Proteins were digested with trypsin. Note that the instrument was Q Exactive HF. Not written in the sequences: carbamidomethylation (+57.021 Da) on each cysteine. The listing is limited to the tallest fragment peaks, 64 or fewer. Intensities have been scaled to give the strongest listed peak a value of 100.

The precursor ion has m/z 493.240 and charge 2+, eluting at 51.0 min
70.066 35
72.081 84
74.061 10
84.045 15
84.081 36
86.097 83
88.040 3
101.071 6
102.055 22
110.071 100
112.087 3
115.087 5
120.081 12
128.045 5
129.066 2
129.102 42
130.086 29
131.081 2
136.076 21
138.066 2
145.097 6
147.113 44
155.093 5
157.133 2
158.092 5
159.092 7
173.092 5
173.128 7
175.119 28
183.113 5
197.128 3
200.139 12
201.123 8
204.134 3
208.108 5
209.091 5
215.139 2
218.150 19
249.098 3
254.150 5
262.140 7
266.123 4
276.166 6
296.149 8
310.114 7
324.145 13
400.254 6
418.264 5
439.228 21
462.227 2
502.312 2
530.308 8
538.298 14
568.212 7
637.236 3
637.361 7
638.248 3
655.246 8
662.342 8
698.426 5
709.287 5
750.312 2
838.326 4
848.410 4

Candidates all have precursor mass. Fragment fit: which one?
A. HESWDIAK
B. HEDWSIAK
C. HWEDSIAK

Answer: C

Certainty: secure
Fragment annotation: 84.05 -> Imm-E-H2O, 84.08 -> Imm-K-NH3, 86.10 -> Imm-L/I, 88.04 -> Imm-D, 102.06 -> Imm-E, 110.07 -> Imm-H, 129.10 -> y1-H2O+, 130.09 -> y1-NH3+, 147.11 -> y1+, 159.09 -> Imm-W, 200.14 -> y2-H2O+, 201.12 -> y2-NH3+, 218.15 -> y2+, 296.15 -> a2+, 324.15 -> b2+, 400.25 -> y4-H2O+, 418.26 -> y4+, 568.21 -> b4+, 637.24 -> b5-H2O+, 655.25 -> b5+, 662.34 -> y6+, 750.31 -> b6-H2O+, 848.41 -> y7+